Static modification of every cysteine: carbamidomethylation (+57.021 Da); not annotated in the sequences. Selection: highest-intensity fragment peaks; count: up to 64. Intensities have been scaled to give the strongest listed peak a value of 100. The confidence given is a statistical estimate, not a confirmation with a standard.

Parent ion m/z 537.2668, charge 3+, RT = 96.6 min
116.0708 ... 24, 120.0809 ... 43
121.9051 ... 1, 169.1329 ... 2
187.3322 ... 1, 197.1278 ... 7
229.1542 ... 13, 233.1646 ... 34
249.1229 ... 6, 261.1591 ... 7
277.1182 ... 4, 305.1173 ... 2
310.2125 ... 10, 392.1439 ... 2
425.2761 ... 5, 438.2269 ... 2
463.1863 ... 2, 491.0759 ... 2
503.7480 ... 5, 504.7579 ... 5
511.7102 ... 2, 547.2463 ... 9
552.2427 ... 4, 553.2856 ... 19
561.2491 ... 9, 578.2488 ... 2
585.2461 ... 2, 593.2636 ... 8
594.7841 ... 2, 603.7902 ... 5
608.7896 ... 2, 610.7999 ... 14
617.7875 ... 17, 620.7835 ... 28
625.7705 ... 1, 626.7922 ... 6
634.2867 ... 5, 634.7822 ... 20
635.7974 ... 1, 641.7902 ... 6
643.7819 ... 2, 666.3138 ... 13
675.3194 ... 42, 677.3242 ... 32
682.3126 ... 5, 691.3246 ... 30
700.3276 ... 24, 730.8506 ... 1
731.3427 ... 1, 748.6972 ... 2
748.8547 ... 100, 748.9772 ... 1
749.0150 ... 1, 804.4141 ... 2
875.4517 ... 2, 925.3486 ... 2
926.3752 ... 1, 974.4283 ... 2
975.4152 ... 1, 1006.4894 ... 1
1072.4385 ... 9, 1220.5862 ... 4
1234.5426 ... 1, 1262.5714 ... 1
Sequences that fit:
1. IFEDVMAILDPVLP, carrying a calcium ion in place of two protons (+37.947 Da) at an undetermined site, 90%
Protein's organism: Psylliodes chrysocephalus; Precursor neutral mass: 1608.779 Da
Marked peaks:
116.0708 ... 24 [y1], 120.0809 ... 43 [imm(F)]
121.9051 ... 1 [?], 169.1329 ... 2 [?]
187.3322 ... 1 [?], 197.1278 ... 7 [?]
229.1542 ... 13 [y2], 233.1646 ... 34 [a2]
249.1229 ... 6 [?], 261.1591 ... 7 [b2]
277.1182 ... 4 [?], 305.1173 ... 2 [?]
310.2125 ... 10 [y3-H2O], 392.1439 ... 2 [internal FED]
425.2761 ... 5 [y4], 438.2269 ... 2 [?]
463.1863 ... 2 [internal LD(ca)PV], 491.0759 ... 2 [?]
503.7480 ... 5 [?], 504.7579 ... 5 [?]
511.7102 ... 2 [?], 547.2463 ... 9 [?]
552.2427 ... 4 [?], 553.2856 ... 19 [?]
561.2491 ... 9 [?], 578.2488 ... 2 [y5]
585.2461 ... 2 [?], 593.2636 ... 8 [?]
594.7841 ... 2 [?], 603.7902 ... 5 [?]
608.7896 ... 2 [?], 610.7999 ... 14 [?]
617.7875 ... 17 [?], 620.7835 ... 28 [?]
625.7705 ... 1 [?], 626.7922 ... 6 [?]
634.2867 ... 5 [?], 634.7822 ... 20 [?]
635.7974 ... 1 [?], 641.7902 ... 6 [?]
643.7819 ... 2 [?], 666.3138 ... 13 [?]
675.3194 ... 42 [?], 677.3242 ... 32 [?]
682.3126 ... 5 [?], 691.3246 ... 30 [y6]
700.3276 ... 24 [?], 730.8506 ... 1 [?]
731.3427 ... 1 [?], 748.6972 ... 2 [?]
748.8547 ... 100 [?], 748.9772 ... 1 [?]
749.0150 ... 1 [?], 804.4141 ... 2 [y7]
875.4517 ... 2 [y8], 925.3486 ... 2 [?]
926.3752 ... 1 [?], 974.4283 ... 2 [?]
975.4152 ... 1 [?], 1006.4894 ... 1 [y9]
1072.4385 ... 9 [?], 1220.5862 ... 4 [y11]
1234.5426 ... 1 [?], 1262.5714 ... 1 [?]

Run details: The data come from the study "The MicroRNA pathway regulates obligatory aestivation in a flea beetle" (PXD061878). Taxon: Psylliodes chrysocephalus. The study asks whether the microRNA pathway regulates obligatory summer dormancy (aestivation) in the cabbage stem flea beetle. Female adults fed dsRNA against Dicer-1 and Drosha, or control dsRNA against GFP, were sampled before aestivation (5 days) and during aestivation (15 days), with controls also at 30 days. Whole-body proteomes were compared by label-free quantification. Sample conditions: material: whole body, adult females (pool of 4). Protease for the digest: trypsin. MS2 spectra: HCD, acquired on Q Exactive.